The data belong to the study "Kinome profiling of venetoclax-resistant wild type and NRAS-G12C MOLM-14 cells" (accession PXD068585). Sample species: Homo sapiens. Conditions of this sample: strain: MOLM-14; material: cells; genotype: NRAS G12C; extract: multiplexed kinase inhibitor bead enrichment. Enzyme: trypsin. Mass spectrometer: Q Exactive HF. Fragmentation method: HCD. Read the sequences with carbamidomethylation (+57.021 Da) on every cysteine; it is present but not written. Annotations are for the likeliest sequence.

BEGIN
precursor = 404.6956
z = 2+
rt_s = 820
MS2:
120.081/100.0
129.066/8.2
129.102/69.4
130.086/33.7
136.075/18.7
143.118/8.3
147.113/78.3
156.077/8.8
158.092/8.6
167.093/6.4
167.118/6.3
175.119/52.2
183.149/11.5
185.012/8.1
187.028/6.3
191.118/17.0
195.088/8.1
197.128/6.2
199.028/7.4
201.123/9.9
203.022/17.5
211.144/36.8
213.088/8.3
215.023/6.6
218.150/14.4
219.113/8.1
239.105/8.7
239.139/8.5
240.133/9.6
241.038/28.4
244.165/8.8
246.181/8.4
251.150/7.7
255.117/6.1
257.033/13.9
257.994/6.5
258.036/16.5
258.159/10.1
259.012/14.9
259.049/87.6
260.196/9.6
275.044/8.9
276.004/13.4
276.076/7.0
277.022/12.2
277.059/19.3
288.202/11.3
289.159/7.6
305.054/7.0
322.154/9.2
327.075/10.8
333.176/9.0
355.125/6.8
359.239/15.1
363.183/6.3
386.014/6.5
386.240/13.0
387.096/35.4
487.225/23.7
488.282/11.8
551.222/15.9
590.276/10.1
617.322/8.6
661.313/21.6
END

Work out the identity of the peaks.
Imm-F = 120.081 | y1-H2O = 129.102 | y1-NH3 = 130.086 | y1 = 147.113 | a2 = 191.118 | y2-NH3 = 201.123 | y2 = 218.150 | b2 = 219.113 | y6-H2O²⁺ = 322.154 | y3 = 333.176 | y5 = 590.276 | y6 = 661.313

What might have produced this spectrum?
FAEQDAK
Assignment confidence: 98%
Competing matches: nothing close